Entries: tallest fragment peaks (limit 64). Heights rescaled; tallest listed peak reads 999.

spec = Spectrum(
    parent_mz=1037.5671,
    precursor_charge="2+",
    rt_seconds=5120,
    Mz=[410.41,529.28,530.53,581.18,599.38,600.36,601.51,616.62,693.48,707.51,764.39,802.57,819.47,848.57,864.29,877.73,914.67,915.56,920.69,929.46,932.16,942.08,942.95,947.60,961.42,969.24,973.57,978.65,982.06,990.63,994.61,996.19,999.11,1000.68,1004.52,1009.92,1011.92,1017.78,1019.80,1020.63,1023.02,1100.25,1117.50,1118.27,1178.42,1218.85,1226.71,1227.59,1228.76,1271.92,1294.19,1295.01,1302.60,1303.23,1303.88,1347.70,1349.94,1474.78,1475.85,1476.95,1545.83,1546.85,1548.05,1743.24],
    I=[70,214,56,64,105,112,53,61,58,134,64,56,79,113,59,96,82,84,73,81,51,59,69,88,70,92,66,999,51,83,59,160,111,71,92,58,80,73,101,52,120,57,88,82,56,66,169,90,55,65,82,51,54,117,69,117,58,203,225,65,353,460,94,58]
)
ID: VETGVLKPGM(ox)VVTFAPVNVT 75%; VETGVLKP(ox)GMVVTFAPVNVT 10%
The fragments leave the site open.
Neutral mass: 2073.120 Da
Marked peaks (first sequence): y_5 at 529.28, b_6 at 599.38, y_6 at 600.36, y_6+i at 601.51, y_8 at 848.57, y_18-H2O^2 at 914.67, y_9-H2O at 929.46, y_9 at 947.60, b_12 at 1226.71, b_12+i at 1227.59, y_13 at 1347.70, b_14 at 1474.78, y_14 at 1475.85, y_14+i at 1476.95, b_15 at 1545.83

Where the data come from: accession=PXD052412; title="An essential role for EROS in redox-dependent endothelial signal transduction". Source organism: Homo sapiens. Sample conditions: strain: HUVEC; material: cells. Protein cleavage by trypsin. Mass spectrometer: LTQ Orbitrap Elite. Fragmentation method: CID. The fragment scans are low resolution (about ±0.5 m/z).